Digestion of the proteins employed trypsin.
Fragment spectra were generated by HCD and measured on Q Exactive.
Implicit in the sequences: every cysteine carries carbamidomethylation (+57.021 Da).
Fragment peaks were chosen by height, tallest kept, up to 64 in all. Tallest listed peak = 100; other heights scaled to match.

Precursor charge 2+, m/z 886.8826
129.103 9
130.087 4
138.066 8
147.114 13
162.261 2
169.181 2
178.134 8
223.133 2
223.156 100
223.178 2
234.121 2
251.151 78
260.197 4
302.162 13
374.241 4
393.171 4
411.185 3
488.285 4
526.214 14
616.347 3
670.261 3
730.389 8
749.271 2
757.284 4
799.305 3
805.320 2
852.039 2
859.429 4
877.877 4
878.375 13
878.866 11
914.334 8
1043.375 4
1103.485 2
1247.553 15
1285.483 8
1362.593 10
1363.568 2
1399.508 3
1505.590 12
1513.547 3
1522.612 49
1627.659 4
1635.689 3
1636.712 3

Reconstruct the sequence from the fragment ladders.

A precursor at m/z 886.8826 with charge 2+ means a neutral mass of 1771.751 Da.

y series | from C-terminus | start H2O + H+ (19.018):
y1 147.114: +128.096 = K
y2 260.197: +113.083 = L/I
y3 374.241: +114.044 = N
y4 488.285: +114.044 = N
y5 616.347: +128.062 = Q
y6 730.389: +114.042 = N
y7 859.429: +129.040 = E
y9 1103.485: +244.056 = tentatively D + E, order unknown
y11 1247.553: +144.068 = tentatively G + S, order unknown
y12 1362.593: +115.040 = D
y13 1522.612: +160.019 = C(+57.02)
y14 1635.689: +113.077 = L/I
Last y -> MH+ (whole peptide): 137.07 = H

The b ladder begins at 1.007 (a proton) and is read from the N-terminus:
b2 251.151: +250.144 = tentatively H + L/I, order unknown
b3 411.185: +160.034 = C(+57.02)
b4 526.214: +115.029 = D
b6 670.261: +144.047 = tentatively G + S, order unknown
b7 799.305: +129.044 = E
b8 914.334: +115.029 = D
b9 1043.375: +129.041 = E
b11 1285.483: +242.108 = tentatively E + L/I, or N + Q, order unknown
b12 1399.508: +114.025 = N
b13 1513.547: +114.039 = N
Spacing between the final b ion and MH+ minus water: 241.20 = an open gap

From these steps alone: HLCD(144.047 Da)EDENQNNLK. Leu and Ile weigh the same, so both are written L.

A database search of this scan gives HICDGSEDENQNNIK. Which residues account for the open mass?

144.047 Da is GS, whose residues add up to 144.053.
The peptide's calculated mass is 1771.743 Da.

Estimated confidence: 99%
Marked peaks: {"223.156": "a2", "251.151": "b2", "1522.612": "y13", "1247.553": "y11", "526.214": "b4", "878.375": "p-NH3++", "147.114": "y1", "1505.590": "y13-NH3", "1362.593": "y12", "129.103": "y1-H2O", "730.389": "y6", "1285.483": "b11", "914.334": "b8", "488.285": "y4", "130.087": "y1-NH3", "859.429": "y7", "260.197": "y2", "1043.375": "b9", "757.284": "b13++", "393.171": "b3-H2O", "374.241": "y3", "877.877": "p-H2O++", "411.185": "b3", "616.347": "y5", "670.261": "b6", "1513.547": "b13", "799.305": "b7", "1399.508": "b12", "1635.689": "y14", "1103.485": "y9", "805.320": "b14-NH3++"}